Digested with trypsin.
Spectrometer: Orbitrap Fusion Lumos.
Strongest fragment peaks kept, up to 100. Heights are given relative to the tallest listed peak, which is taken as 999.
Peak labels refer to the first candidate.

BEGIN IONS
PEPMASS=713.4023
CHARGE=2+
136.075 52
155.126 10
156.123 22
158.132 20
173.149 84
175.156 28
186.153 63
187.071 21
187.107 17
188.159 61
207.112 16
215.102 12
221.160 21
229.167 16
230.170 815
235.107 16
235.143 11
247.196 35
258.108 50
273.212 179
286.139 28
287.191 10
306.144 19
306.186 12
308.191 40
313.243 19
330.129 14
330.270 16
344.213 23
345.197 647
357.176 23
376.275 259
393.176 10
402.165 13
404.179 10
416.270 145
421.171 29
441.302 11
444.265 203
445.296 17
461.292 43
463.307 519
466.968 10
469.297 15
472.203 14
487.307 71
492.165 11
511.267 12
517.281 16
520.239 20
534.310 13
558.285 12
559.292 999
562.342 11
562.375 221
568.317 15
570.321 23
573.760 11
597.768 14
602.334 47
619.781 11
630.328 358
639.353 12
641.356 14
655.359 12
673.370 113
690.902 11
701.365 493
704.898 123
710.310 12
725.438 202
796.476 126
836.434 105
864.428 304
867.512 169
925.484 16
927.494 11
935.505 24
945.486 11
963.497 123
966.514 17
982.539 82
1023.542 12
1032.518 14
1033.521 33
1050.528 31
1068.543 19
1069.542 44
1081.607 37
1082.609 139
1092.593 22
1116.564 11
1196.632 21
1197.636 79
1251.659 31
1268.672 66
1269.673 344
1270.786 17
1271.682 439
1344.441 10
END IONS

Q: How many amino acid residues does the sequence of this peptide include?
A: 9 residues long.

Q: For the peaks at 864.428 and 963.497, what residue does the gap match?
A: Gap of 99.069 observed, consistent with residue mass 99.068 for valine (V).

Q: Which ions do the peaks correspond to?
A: 376.275 y(1), 463.307 y(2), 562.375 y(3), 725.438 y(4), 796.476 y(5), 867.512 y(6), 982.539 y(7), 1081.607 y(8), 345.197 b(1), 444.265 b(2), 559.292 b(3), 630.328 b(4), 701.365 b(5), 864.428 b(6), 963.497 b(7), 1050.528 b(8), 445.296 y(2)-H2O, 945.486 b(7)-H2O, 1032.518 b(8)-H2O, 416.270 a(2), 602.334 a(4), 673.370 a(5), 836.434 a(6), 935.505 a(7), 187.071 int(DA), 187.107 int(VS), 207.112 int(AY-CO), 215.102 int(VD), 235.107 int(AY), 258.108 int(DAA), 286.139 int(VDA), 306.144 int(AAY), 357.176 int(VDAA), 421.171 int(DAAY), 136.075 imm Y, 230.170 tag ion

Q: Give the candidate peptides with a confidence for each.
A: {"(+229.16)-DVDAAYVSK(+229.16)": "secure"}